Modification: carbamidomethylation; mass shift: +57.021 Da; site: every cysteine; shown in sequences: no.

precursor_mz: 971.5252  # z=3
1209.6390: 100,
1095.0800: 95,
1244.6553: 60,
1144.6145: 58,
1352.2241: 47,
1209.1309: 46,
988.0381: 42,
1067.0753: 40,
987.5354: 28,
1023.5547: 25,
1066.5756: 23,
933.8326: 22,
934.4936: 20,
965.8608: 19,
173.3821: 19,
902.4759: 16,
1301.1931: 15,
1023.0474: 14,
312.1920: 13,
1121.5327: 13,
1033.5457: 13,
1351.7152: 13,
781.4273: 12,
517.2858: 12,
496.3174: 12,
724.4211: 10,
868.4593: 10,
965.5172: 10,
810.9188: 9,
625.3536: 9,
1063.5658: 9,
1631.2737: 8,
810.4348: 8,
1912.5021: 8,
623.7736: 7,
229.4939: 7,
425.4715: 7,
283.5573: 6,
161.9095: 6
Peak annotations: 1033.55 y10, 517.29 y10²⁺, 902.48 y18²⁺, 987.54 y20²⁺ +GI, 1023.05 y21²⁺ +A, 1066.58 y22²⁺ +S, 1095.08 y23²⁺ +G, 1144.61 y24²⁺ +V, 1209.13 y25²⁺ +E, 1244.66 y26²⁺ +A, 1301.19 y27²⁺ +L, 1351.72 y28²⁺ +T, 933.83 y29³⁺ +P, 312.19 b3 +LPT, 496.32 b5 +LA, 625.35 b6 +E, 724.42 b7 +V, 965.52 prec-H2O³⁺, 965.86 prec-NH3³⁺, 988.04 y20²⁺ 13C, 1023.55 y21²⁺ 13C, 1067.08 y22²⁺ 13C, 1209.64 y25²⁺ 13C
Candidate peptides:
  LPTLAEVGSAGIAIVGAPFDAGVSYRPGAR 90%
Modified residues: none; Backbone bonds with an ion: 12 of 29; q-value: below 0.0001; Order not fixed by the main ion series: G11-I12, A13-D20, A21-R30

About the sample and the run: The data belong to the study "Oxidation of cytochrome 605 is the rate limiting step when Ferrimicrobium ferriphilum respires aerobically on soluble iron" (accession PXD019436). The biological source of the sample is Ferrimicrobium acidiphilum DSM 19497. Sample details: strain: DSM 19497; material: cells. Proteins were cut into peptides with trypsin. Mass spectrometer: Orbitrap Fusion. Fragmentation method: HCD.